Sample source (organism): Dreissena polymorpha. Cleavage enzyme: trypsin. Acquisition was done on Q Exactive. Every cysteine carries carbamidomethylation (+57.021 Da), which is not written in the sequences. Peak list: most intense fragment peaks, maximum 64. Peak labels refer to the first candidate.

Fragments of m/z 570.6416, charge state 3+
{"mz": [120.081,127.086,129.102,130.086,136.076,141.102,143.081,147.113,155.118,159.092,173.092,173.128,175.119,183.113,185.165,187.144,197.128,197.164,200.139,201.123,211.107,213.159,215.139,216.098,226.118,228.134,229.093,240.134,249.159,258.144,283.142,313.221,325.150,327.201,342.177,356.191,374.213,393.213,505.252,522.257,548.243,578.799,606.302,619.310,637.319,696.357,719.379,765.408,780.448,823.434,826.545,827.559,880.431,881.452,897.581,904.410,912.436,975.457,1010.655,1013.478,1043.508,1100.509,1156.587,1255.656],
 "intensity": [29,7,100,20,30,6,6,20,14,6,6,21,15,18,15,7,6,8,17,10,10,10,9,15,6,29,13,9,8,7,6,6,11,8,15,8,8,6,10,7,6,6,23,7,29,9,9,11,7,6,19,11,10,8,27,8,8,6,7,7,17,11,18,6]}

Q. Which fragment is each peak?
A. 129.10 = y1-H2O+ | 130.09 = y1-NH3+ | 136.08 = immonium Y | 147.11 = y1+ | 200.14 = a2+ | 211.11 = b2-NH3+ | 228.13 = b2+ | 258.14 = y2-H2O+ | 325.15 = b3-NH3+ | 327.20 = int(NLV) | 342.18 = b3+ | 522.26 = y8++ | 578.80 = y9++ | 619.31 = y5-H2O+ | 637.32 = y5+ | 765.41 = y6+ | 1043.51 = y8+ | 1156.59 = y9+ | 1255.66 = y10+

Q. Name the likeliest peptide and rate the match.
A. LNNLVLYDKPTYEK
Reliability: high

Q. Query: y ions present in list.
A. y1, y5, y6, y8, y9 and y10.

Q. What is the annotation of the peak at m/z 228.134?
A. m/z: 228.134 | Ion: b2+ | Description: the first 2 residues (LN), charge 1+

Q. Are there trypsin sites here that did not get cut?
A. The peptide contains none.

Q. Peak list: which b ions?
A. b2 and b3.